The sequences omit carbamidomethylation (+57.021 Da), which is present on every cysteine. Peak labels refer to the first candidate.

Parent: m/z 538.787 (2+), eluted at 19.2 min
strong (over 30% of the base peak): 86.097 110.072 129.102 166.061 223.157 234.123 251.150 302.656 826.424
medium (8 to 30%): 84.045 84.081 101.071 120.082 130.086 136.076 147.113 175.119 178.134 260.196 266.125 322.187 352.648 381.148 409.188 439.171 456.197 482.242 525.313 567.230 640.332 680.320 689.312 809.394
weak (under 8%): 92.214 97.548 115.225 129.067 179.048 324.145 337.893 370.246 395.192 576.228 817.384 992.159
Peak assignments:
imm. Q-NH3: 84.045
imm. K-NH3: 84.081
imm. L/I: 86.097
imm. Q: 101.071
imm. H: 110.072
y1-H2O: 129.102
y1-NH3: 130.086
y1: 147.113
a2: 223.157
b2: 251.150
y2: 260.196
internal-HQ: 266.125
internal-HW: 324.145
y3-H2O: 370.246
internal-DHQ: 381.148
b6^2+: 409.188
internal-HWD: 439.171
y7^2+: 482.242
y4: 525.313
internal-WDHQ: 567.230
internal-HWDH: 576.228
y5: 640.332
b5: 689.312
y6-NH3: 809.394
b6: 817.384
y6: 826.424
Possible identities:
* LHWDHQLK (prob. 99%)
Modifications: none; Explained intensity: 68%; Bonds covered: 7 of 7; From protein: Microtubule associated protein 1S (EmuJ_000346700, A0A068XZZ3); Organism: Echinococcus multilocularis; Neutral mass: 1075.559 Da

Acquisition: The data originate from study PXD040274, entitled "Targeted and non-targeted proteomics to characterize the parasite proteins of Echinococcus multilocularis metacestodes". Origin (species): Echinococcus multilocularis. Sample conditions: material: metacestode vesicle tissue; method: nanoLC C18, Q Exactive, data-dependent label-free. Protease: trypsin. Fragmentation = HCD.